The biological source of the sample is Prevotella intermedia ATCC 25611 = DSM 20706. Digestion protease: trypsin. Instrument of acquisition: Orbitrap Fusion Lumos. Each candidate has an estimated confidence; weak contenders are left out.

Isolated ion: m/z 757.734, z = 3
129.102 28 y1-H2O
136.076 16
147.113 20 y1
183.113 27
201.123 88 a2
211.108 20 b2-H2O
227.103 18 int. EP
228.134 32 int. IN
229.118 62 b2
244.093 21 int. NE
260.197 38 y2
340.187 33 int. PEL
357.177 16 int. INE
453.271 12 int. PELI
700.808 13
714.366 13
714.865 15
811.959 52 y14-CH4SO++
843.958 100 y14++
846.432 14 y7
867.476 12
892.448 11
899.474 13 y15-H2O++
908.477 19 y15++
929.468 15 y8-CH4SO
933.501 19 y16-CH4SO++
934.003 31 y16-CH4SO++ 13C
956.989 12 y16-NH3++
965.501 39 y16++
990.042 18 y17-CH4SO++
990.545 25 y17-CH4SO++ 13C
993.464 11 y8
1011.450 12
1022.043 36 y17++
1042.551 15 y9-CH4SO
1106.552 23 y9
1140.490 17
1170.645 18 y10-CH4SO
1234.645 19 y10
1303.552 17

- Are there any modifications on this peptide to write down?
  Yes. What should be reported: oxidation on M12.

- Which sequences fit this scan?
  EVINEPELIKLM(ox)GEREDLK
Match confidence: 99%

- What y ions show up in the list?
  y1, y2, y7, y8, y9, y10, y14, y15, y16 and y17.

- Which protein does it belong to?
  3-phosphoglycerate dehydrogenase (CTM58_04520, A0A2M8TU09), residues 226 to 244; the same sequence is also encoded elsewhere (other genes: 3).